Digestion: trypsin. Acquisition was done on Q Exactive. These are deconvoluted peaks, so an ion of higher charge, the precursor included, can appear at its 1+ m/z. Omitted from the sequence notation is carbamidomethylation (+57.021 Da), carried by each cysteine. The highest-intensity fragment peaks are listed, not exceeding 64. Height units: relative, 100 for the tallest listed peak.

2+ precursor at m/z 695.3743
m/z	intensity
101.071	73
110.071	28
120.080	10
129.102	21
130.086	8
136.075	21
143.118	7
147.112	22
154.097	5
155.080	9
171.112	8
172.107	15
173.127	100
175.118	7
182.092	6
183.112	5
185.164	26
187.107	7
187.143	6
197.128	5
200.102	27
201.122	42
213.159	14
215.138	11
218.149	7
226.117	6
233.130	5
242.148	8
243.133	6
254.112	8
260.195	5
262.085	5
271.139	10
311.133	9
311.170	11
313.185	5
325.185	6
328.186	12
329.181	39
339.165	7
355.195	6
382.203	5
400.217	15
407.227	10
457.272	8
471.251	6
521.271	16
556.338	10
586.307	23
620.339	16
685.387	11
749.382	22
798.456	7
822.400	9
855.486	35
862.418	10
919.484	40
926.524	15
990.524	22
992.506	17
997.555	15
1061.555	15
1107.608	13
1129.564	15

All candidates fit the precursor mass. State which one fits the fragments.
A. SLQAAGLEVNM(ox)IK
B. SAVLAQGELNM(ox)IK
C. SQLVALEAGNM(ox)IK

A fits best. Matched b and y ions: 13 for A, 5 for B and 6 for C.

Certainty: 0.99
Fragment assignments: 101.07 = imm Q, 129.10 = y1-H2O, 130.09 = y1-NH3, 143.12 = int GL-CO, 147.11 = y1, 171.11 = int GL, 172.11 = int QA-CO, 173.13 = a2, 183.11 = b2-H2O, 200.10 = int QA, 201.12 = b2, 215.14 = int LE-CO, 242.15 = int LQ, 243.13 = int LE, 260.20 = y2, 262.09 = int NM(ox), 271.14 = int QAA, 311.17 = b3-H2O, 313.19 = int LQA, 329.18 = b3, 382.20 = b4-H2O, 400.22 = b4, 407.23 = y3, 457.27 = y4-CH4SO, 471.25 = b5, 521.27 = y4, 556.34 = y5-CH4SO, 586.31 = y11-H2O++, 620.34 = y5, 685.39 = y6-CH4SO, 749.38 = y6, 855.49 = y8-CH4SO, 919.48 = y8, 926.52 = y9-CH4SO, 990.52 = y9, 997.56 = y10-CH4SO, 1061.56 = y10